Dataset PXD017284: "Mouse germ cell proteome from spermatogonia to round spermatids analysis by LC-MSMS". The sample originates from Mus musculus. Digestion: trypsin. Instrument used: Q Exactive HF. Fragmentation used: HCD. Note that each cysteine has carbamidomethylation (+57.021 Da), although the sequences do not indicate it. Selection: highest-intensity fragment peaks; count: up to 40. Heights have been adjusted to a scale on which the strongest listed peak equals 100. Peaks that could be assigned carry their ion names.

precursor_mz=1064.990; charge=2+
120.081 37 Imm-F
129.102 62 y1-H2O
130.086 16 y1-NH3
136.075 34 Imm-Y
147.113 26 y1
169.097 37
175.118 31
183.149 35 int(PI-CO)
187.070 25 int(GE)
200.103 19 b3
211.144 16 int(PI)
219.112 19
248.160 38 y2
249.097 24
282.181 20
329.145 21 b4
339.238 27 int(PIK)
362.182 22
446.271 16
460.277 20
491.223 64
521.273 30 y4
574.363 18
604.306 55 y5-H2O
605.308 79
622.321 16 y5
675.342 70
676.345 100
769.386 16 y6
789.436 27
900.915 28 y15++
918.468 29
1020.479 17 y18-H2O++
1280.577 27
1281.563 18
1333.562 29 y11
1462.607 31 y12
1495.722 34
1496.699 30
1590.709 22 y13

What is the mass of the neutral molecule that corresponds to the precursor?
Taking the proton mass 1.00728 off the m/z and then multiplying by 2 gives 2127.965 Da.

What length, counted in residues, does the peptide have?
It has 19 residues.

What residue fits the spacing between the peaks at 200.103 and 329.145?
The step is 129.042; glutamate (E) has residue mass 129.043 and matches it.

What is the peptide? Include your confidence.
- AAGEPIKEGDNDYFTCITK, 0.99